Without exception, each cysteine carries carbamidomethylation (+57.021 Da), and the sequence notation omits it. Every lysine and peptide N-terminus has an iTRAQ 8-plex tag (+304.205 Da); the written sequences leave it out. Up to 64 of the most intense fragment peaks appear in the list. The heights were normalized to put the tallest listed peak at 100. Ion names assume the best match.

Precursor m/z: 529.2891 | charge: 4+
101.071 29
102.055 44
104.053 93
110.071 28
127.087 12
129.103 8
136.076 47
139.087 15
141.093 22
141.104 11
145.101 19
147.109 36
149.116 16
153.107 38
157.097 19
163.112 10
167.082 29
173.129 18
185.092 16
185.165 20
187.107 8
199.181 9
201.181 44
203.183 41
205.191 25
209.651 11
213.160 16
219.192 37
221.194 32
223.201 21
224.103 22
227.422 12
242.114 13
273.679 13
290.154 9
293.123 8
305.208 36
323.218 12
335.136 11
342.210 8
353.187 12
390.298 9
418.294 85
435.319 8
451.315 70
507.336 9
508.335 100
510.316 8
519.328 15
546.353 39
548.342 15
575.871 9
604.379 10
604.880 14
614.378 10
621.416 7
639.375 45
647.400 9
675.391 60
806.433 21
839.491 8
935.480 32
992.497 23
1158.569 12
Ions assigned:
ion	m/z
y1	451.315
y2	508.335
y3	639.375
y5	839.491
b1	418.294
b2	546.353
b3	675.391
b4	806.433
b5	935.480
b6	992.497
b8-H2O	1158.569
a1	390.298
a3	647.400
internal GPS-H2O	224.103
internal GPS	242.114
Q immonium	101.071
E immonium	102.055
M immonium	104.053
intact tag	305.208
ID: LQEMEGPSVSIMGK [high]
Modifications: only the fixed ones
Elemental formula: C77[13C]14H156N22[15N]2O28S2
Precursor error: -4.7 ppm
Share of listed intensity explained: 49%
Bonds covered: 10 of 13
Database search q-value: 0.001
Neutral mass: 2113.127 Da

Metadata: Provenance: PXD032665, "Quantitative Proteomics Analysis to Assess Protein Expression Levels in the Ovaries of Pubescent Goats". Species: Capra hircus. Sample conditions: strain: Anhui white goat; material: ovary; itraq mix: prepubertal and pubertal ovaries. Protein digestion was performed with trypsin. Spectra from Q Exactive HF.